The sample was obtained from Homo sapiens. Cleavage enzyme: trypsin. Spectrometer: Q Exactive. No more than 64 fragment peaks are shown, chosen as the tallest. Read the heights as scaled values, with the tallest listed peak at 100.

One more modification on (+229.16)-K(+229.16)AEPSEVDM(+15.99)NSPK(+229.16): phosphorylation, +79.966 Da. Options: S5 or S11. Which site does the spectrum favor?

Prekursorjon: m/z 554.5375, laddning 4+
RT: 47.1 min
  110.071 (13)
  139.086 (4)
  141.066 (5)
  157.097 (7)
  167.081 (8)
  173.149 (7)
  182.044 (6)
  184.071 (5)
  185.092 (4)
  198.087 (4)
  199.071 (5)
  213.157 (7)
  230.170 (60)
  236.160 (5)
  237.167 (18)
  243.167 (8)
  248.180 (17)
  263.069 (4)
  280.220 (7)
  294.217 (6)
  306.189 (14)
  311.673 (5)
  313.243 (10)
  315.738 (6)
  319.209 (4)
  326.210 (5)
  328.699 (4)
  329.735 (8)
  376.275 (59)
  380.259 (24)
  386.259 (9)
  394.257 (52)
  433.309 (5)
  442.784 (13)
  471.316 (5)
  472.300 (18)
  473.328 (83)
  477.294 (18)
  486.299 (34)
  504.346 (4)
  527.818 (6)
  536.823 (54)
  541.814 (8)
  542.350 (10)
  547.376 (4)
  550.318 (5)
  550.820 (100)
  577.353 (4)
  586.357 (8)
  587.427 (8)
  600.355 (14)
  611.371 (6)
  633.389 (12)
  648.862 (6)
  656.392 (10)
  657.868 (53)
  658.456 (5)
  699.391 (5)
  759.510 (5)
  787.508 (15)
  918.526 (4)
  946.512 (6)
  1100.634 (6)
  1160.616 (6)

With the modification at S11, the peptide reads (+229.16)-K(+229.16)AEPSEVDM(+15.99)NS(+79.97)PK(+229.16). Agreement with b_5(2+) at 486.299, b_6(2+) at 550.820 and b_8(2+) at 657.868 is found for S11 but not for S5.

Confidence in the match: confident, 99%
Marked peaks: 157.097 = internal PS-CO | 167.081 = internal PS-H2O | 185.092 = internal PS | 230.170 = whole tag | 237.167 = y_2(2+) | 263.069 = internal DM(+15.99) | 294.217 = b_1(2+) | 328.699 = y_4-H3PO4(2+) | 329.735 = b_2(2+) | 376.275 = y_1 | 394.257 = b_3(2+) | 442.784 = b_4(2+) | 473.328 = y_2 | 477.294 = b_5-H2O(2+) | 486.299 = b_5(2+) | 541.814 = b_6-H2O(2+) | 542.350 = y_3-H3PO4 | 550.820 = b_6(2+) | 587.427 = b_1 | 600.355 = b_7(2+) | 648.862 = b_8-H2O(2+) | 656.392 = y_4-H3PO4 | 657.868 = b_8(2+) | 759.510 = a_3 | 787.508 = b_3 | 1100.634 = b_6